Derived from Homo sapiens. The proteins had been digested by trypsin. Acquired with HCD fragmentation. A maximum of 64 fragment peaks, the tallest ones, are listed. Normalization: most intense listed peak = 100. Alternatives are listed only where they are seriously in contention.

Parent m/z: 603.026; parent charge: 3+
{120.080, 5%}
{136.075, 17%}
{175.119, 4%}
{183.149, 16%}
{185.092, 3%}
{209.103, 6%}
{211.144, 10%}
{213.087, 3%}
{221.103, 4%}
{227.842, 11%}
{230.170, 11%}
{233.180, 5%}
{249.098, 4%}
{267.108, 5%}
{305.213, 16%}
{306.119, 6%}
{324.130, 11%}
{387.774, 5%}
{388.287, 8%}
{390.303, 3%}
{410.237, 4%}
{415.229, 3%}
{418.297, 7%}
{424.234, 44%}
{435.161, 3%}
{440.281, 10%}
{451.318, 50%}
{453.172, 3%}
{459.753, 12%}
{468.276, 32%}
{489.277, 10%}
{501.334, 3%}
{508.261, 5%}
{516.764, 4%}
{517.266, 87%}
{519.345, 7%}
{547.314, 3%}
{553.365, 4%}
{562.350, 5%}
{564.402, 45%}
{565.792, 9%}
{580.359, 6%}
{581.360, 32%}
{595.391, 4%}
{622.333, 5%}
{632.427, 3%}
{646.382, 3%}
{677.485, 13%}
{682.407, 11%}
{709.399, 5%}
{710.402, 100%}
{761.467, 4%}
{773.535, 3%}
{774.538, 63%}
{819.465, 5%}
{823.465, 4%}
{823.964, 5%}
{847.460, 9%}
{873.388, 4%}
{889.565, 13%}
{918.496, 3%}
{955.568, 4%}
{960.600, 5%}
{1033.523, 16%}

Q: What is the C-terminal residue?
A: Residue: lysine (K).

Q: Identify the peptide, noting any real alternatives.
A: [TMTpro]-YLEHADPLLK[TMTpro] [99%]

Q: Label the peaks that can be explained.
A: 451.318 y1, 564.402 y2, 677.485 y3, 774.538 y4, 387.774 y4++, 889.565 y5, 960.600 y6, 468.276 b1, 581.360 b2, 710.402 b3, 847.460 b4, 424.234 b4++, 918.496 b5, 459.753 b5++, 1033.523 b6, 517.266 b6++, 565.792 b7++, 622.333 b8++, 415.229 b4-H2O++, 508.261 b6-H2O++, 440.281 a1, 553.365 a2, 682.407 a3, 819.465 a4, 183.149 internal PL-CO, 185.092 internal DP-CO, 209.103 internal HA, 211.144 internal PL, 213.087 internal DP, 249.098 internal EH-H2O, 267.108 internal EH, 324.130 internal HAD, 453.172 internal EHAD, 136.075 imm. Y, 305.213 tag ion